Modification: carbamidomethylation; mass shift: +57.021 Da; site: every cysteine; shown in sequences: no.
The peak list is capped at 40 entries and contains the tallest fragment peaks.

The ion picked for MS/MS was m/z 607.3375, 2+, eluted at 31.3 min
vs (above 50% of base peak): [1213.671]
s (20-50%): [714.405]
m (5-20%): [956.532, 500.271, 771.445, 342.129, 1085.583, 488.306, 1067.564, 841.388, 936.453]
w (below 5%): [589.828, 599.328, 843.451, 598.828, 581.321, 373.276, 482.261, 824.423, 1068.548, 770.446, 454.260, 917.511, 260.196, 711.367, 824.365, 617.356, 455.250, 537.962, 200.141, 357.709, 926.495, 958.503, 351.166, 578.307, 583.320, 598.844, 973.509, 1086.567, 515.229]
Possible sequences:
- KELEPEDLLK, probability 99%
Modifications: none | Precursor error: +0.2 ppm | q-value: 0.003
Marked peaks: 260.20 (y2 +LK), 373.28 (y3 +L), 488.31 (y4 +D), 617.36 (y5 +E), 714.41 (y6 +P), 357.71 (y6++), 843.45 (y7 +E), 956.53 (y8 +L), 1085.58 (y9 +E), 500.27 (b4), 841.39 (b7 +PED), 1067.56 (b9 +LL), 599.33 (y5-H2O), 1068.55 (y9-NH3), 482.26 (b4-H2O), 824.37 (b7-NH3), 936.45 (b8-H2O), 598.83 (p-NH3++), 1213.67 (p), 342.13 (internal-PED)

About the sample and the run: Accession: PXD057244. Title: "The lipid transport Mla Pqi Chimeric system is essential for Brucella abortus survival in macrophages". Sample organism: Brucella abortus. Sample details: material: cell lysate; extract: Strep-tag affinity pull-down of MpcA (MagStrep XT beads). The protein sample was treated with trypsin for digestion. Data acquired on timsTOF Pro.